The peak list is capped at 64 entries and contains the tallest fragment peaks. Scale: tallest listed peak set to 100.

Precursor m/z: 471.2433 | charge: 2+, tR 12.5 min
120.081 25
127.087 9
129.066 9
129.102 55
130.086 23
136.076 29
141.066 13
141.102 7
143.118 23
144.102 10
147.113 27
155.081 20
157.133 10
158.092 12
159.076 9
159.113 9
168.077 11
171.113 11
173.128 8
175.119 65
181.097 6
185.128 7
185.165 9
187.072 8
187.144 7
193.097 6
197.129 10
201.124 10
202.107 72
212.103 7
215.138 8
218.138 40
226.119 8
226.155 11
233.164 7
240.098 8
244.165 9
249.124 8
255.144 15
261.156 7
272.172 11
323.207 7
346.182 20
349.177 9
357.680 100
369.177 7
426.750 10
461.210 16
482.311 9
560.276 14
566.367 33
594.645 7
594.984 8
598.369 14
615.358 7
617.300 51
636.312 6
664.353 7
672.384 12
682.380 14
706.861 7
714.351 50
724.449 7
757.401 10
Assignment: GGLPGVDNGR (0.99)
Chemical formula: C38H64N14O14 | Monoisotopic mass: 940.4726 Da | Intensity explained: 31% | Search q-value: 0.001 | Stretches of unproven order: G1-L3, N8-G9
Explained peaks: 158.092 -> y1-NH3, 175.119 -> y1, 346.182 -> y3, 357.680 -> y7²⁺, 369.177 -> PGVD internal, 461.210 -> y4, 560.276 -> y5, 617.300 -> y6, 714.351 -> y7

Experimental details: The sample was digested using trypsin. Instrument and fragmentation method: Q Exactive HF, HCD.